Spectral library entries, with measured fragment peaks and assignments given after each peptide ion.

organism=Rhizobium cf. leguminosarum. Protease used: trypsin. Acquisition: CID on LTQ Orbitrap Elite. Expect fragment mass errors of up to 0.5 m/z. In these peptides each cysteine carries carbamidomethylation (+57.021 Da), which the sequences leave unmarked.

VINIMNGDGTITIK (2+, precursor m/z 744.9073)
326.01	155
327.03	212 b_3
361.08	174 y_3
397.10	114
412.16	133
440.17	210 b_4
475.18	275
526.17	84
571.34	174 b_5
579.17	158
590.19	196
597.22	163
617.18	138
632.33	162 y_6
638.76	267 y_12(2+)
657.13	82
662.86	98
685.28	111 b_6
689.37	115
700.32	177
701.21	109
709.93	150
716.29	112
726.29	187
727.34	372
727.86	109
728.20	109
735.32	79
735.88	318
736.27	364 parent-18(2+)
758.87	211
759.34	87
804.40	321 y_8
808.83	120
815.86	137
816.42	99
865.44	168
865.99	85
893.38	972
896.53	100
900.42	111 y_9-18
901.37	84
914.89	139
918.51	766 y_9
919.45	101 y_9 13C
950.53	152
950.91	195
986.03	145
986.53	192
992.51	166
1003.00	136
1003.45	90
1006.52	133
1015.51	111 b_10
1032.53	127
1049.53	999 y_10
1050.48	203 y_10 13C
1093.55	213
1110.55	117 b_11-18
1128.56	86 b_11
1162.63	133 y_11
1208.60	209
1276.64	195 y_12
1324.66	81 b_13-18
Estimated probability: 99%